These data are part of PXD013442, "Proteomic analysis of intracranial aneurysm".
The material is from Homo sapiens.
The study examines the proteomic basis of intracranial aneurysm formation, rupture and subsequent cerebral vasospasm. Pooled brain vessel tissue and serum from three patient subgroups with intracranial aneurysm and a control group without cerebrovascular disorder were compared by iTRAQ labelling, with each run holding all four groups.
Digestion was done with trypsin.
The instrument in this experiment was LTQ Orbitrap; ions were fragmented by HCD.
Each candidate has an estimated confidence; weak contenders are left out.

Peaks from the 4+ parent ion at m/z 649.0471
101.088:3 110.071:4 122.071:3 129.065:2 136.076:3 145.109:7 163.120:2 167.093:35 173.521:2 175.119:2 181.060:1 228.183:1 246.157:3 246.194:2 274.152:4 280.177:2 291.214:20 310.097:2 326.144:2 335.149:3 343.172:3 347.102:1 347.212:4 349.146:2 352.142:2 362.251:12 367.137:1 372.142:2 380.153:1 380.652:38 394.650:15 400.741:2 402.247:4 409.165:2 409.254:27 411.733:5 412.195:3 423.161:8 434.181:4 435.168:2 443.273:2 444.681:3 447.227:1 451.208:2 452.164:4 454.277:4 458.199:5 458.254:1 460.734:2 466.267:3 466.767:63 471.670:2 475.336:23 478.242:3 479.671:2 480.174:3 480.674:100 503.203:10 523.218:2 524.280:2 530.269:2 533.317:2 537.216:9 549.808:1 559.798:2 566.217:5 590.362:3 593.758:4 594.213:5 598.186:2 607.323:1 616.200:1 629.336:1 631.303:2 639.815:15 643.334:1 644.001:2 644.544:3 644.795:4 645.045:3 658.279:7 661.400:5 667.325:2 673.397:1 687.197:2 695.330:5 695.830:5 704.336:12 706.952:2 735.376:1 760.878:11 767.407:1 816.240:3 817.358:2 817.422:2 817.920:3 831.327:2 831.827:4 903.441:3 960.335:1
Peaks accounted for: 291.214 y1 +K[iTRAQ4plex], 362.251 y2 +A, 475.336 y3 +L, 590.362 y4 +D, 661.400 y5 +A, 409.254 y6 2+ +R, 466.767 y7 2+ +D, 524.280 y8 2+ +D, 559.798 y9 2+ +A, 639.815 y10 2+ +C[Carbamidomethyl], 704.336 y11 2+ +E, 760.878 y12 2+ +L, 817.422 y13 2+ +L, 903.441 y15 2+ +GD, 667.325 y16 3+ +H[Carbamidomethyl], 274.152 b1 +[iTRAQ4plex]-E, 434.181 b2 +C[Carbamidomethyl], 594.213 b3 +C[Carbamidomethyl], 394.650 b4 2+ +H[Carbamidomethyl], 423.161 b5 2+ +G, 960.335 b6 +D, 480.674 b6 2+, 537.216 b7 2+ +L, 593.758 b8 2+ +L, 658.279 b9 2+ +E, 831.327 b12 2+ +C[Carbamidomethyl]AD, 706.952 b16 3+, 400.741 y6-NH3 2+, 458.254 y7-NH3 2+, 631.303 y10-NH3 2+, 695.330 y11-H2O 2+, 471.670 b6-H2O 2+, 246.157 a1, 566.217 a3, 644.544 parent-H2O 4+, 644.795 parent-NH3 4+, 343.172 int. DRA, 347.102 int. C[Carbamidomethyl]AD, 367.137 int. H[Carbamidomethyl]GD, 458.199 int. ADDR, 110.071 immonium H, 145.109 tag ion, 645.045 parent-NH3 4+ 13C, 695.830 y11-H2O 2+ 13C, 817.920 y13 2+ 13C, 831.827 b12 2+ 13C
Match: [iTRAQ4plex]-EC[Carbamidomethyl]C[Carbamidomethyl]H[Carbamidomethyl]GDLLEC[Carbamidomethyl]ADDRADLAK[iTRAQ4plex] (good)
Theoretical neutral mass: 2592.1610 Da | Error: -0.7 ppm | Share of listed intensity explained: 69% | Backbone bonds with an ion: 18 of 18 | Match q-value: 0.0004 | Neutral mass: 2592.159 Da